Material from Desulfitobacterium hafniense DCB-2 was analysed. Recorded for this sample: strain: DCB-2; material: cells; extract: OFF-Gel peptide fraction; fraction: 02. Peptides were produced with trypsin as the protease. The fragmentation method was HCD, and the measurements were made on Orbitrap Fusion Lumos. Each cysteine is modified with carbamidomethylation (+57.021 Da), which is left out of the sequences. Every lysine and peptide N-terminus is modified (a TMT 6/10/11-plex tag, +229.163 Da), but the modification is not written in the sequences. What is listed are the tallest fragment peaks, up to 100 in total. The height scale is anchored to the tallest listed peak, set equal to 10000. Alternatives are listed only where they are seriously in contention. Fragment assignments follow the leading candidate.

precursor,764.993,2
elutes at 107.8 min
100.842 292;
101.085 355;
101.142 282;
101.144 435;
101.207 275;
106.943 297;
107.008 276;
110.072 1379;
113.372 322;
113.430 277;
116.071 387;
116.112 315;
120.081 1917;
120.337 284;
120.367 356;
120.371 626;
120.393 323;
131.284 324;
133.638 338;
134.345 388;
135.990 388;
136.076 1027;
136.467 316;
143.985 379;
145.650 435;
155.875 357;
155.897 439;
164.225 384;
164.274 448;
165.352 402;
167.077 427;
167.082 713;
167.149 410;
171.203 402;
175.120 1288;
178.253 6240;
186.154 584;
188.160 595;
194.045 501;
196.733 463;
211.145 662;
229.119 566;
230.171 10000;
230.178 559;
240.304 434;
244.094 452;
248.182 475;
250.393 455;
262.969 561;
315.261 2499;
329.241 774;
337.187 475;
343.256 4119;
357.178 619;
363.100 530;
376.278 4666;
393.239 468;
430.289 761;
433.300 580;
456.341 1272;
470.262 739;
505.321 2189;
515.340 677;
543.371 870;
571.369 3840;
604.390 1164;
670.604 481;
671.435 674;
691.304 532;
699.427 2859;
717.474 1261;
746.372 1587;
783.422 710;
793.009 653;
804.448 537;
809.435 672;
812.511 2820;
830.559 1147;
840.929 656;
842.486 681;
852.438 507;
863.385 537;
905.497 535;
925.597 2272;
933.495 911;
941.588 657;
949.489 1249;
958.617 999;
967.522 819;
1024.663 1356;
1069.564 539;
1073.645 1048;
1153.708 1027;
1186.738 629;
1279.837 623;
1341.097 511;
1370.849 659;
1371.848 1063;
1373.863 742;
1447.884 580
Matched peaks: 376.278 is y1 +K; 505.321 is y2 +E; 604.390 is y3 +V; 717.474 is y4 +L; 830.559 is y5 +I; 958.617 is y6 +Q; 1073.645 is y7 +D; 1186.738 is y8 +I; 343.256 is b1 +L; 456.341 is b2 +I; 571.369 is b3 +D; 699.427 is b4 +Q; 812.511 is b5 +I; 925.597 is b6 +L; 1024.663 is b7 +V; 1153.708 is b8 +E; 941.588 is y6-NH3; 315.261 is a1; 543.371 is a3; 671.435 is a4; 357.178 is int IDQ; 470.262 is int IDQI; 230.171 is cleaved tag
Leading candidate: LIDQILVEK, 99%
PTMs: only the fixed ones
Chemical formula: C65[13C]8H127N13[15N]2O19
Calculated monoisotopic mass: 1527.9642 Da
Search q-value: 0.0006
From protein: Carbamoyl phosphate synthase large chain (carB, B8FT10)
Species: Desulfitobacterium hafniense
Neutral mass: 1527.971 Da